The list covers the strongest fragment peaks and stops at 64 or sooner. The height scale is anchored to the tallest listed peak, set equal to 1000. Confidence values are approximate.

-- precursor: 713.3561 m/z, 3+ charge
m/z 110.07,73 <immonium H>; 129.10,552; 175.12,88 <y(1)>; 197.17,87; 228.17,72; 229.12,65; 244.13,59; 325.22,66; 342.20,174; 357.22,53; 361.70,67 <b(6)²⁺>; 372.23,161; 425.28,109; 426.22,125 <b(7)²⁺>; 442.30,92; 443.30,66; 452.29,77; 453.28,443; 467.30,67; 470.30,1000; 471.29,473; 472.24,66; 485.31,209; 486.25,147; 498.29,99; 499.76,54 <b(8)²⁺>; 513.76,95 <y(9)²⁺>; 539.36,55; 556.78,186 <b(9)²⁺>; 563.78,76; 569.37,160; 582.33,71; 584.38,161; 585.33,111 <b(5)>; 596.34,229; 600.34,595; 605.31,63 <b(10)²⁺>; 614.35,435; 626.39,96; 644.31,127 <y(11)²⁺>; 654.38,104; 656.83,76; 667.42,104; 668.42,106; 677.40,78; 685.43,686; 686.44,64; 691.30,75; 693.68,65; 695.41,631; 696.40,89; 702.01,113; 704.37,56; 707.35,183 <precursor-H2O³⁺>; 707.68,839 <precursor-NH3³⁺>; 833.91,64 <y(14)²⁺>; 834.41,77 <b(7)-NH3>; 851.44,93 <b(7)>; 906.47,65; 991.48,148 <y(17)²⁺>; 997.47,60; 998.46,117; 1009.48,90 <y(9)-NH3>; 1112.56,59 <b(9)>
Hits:
  RVSELHEFNPMLGHRGCR (confidence 99%)
Molecular formula: C90H144N32O25S2 | Theoretical neutral mass: 2137.0422 Da | Share of listed intensity explained: 23% | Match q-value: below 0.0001 | Source protein: Pyruvate, phosphate dikinase (Amuc_1974, B2UNS1) | Location: 691-708 | Taxon: Akkermansia muciniphila | Residues the ladder does not order: V2-E4, M11-C17

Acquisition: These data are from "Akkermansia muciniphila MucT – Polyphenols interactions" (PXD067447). Species: Akkermansia muciniphila ATCC BAA-835. The sample: strain: MucT (ATCC BAA-835); material: cells; medium: basal medium; treatment: vehicle control; time: 21 h. Peptides were produced with trypsin as the protease. Instrument = Orbitrap Exploris 480; fragmentation = HCD.